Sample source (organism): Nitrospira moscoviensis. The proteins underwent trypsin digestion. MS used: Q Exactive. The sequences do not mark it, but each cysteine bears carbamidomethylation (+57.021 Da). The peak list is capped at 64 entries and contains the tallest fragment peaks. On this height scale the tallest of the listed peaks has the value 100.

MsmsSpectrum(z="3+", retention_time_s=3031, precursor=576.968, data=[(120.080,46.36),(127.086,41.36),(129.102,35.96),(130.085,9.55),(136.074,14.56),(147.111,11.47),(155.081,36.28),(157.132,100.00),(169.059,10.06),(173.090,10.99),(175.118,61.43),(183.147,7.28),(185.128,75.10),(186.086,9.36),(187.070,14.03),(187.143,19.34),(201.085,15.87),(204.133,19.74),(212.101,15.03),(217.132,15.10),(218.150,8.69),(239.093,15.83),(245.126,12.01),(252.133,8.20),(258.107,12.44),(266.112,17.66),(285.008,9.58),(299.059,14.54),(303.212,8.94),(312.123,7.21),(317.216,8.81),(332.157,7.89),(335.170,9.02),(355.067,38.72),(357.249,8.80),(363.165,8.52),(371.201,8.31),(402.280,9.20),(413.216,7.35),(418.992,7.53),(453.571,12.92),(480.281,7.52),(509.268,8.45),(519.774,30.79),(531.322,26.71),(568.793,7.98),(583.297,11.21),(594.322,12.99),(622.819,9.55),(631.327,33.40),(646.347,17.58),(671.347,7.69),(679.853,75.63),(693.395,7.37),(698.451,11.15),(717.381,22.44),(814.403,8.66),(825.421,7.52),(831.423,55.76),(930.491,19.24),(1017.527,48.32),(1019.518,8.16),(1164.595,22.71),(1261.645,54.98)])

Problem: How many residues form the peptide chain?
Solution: 16 residues long.

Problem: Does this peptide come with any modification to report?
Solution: No, nothing to report.

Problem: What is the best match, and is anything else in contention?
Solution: LAEGPPFSVNADEVKR (prob. 99%)

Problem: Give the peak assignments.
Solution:
y1 175.118
y2 303.212
y3 402.280
y4 531.322
y5 646.347
y6 717.381
y7 831.423
y8 930.491
y9 1017.527
y9++ 509.268
y10 1164.595
y11 1261.645
y11++ 631.327
y12++ 679.853
b2 185.128
y7-NH3 814.403
y11-NH3++ 622.819
a2 157.132
GP-CO internal 127.086
GP internal 155.081
EG-H2O internal 169.059
AE-CO internal 173.090
NA internal 186.086
EG internal 187.070
AE internal 201.085
PF-CO internal 217.132
PF internal 245.126
GPP internal 252.133
AEG internal 258.107
PFS internal 332.157
imm F 120.080

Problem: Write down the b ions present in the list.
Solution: b2.

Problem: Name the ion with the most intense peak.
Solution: The m/z 157.132 peak is a2, meaning the first 2 residues (LA), charge 1+, minus CO.

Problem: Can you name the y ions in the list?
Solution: y1, y2, y3, y4, y5, y6, y7, y8, y9, y10, y11 and y12.

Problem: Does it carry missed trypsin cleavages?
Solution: 1; cleavage was missed after K15.